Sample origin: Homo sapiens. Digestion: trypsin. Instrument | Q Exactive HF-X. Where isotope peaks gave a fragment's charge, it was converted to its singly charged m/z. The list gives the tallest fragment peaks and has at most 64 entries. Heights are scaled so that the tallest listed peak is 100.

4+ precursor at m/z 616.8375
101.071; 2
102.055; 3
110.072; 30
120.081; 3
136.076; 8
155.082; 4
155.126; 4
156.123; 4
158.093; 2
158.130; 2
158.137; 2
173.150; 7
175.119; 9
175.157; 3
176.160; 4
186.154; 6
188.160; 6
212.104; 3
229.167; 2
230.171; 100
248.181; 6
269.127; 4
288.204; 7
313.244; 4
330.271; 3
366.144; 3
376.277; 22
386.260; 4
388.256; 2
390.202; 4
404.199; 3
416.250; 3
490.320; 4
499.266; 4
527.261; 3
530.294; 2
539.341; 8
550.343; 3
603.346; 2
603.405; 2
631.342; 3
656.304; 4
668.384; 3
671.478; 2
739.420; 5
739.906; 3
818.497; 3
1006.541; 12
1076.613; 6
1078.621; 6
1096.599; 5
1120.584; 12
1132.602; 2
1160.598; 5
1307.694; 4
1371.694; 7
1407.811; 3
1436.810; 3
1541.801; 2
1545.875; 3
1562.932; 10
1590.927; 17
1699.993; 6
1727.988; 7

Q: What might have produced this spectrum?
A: [TMT6plex]-C[Carbamidomethyl]HEM[Oxidation]K[TMT6plex]PNLGAIAEYK[TMT6plex]
Posterior probability: 0.99
Alternatives: n/a

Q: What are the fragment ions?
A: 102.055 [imm. E]; 110.072 [imm. H]; 136.076 [imm. Y]; 230.171 [cleaved tag]; 376.277 [y1]; 390.202 [b1]; 499.266 [a2]; 527.261 [b2]; 539.341 [y2]; 656.304 [b3]; 668.384 [y3]; 739.420 [y4]; 1076.613 [y8-NH3]; 1096.599 [b5-CH4SO]; 1132.602 [a5]; 1160.598 [b5]; 1307.694 [b7-CH4SO]; 1371.694 [b7]; 1541.801 [b9]

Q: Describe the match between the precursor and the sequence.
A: Expected m/z 616.8378; deviation -0.6 ppm.